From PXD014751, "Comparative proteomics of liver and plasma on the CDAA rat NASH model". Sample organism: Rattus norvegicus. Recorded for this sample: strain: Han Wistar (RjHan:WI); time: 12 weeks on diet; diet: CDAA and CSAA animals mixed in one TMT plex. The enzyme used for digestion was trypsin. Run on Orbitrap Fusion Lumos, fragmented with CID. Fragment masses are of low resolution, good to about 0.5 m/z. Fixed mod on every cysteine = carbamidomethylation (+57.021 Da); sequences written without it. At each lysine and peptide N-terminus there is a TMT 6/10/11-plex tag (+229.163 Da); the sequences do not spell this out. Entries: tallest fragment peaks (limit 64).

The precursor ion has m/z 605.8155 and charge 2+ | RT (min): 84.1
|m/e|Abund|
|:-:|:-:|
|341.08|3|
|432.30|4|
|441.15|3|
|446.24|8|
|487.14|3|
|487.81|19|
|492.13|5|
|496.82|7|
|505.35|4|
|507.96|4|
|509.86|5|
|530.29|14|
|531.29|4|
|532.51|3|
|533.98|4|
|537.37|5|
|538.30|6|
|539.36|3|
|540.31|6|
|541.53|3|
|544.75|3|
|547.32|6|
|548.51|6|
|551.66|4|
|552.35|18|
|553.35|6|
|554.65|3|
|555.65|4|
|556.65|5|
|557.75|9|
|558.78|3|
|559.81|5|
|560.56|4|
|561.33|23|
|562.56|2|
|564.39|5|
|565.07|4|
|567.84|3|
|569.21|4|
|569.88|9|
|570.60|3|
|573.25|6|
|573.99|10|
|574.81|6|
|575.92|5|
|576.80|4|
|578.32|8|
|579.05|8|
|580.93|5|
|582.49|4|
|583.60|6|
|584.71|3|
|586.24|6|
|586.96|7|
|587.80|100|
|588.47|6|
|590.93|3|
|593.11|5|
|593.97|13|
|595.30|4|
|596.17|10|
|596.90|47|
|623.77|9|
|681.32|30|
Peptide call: ADHQPLTEA
Posterior probability: 95%
Modifications: only the fixed ones
Formula: C49[13C]4H84N13[15N]O18
Calculated mass: 1209.6193 Da
Share of listed intensity explained: 17%
Cleavages seen: 1 of 8
Residues the ladder does not order: A1-Q4, P5-A9
Assignments:
530.29 y5
531.29 y5+i
596.90 parent-H2O²⁺
681.32 b4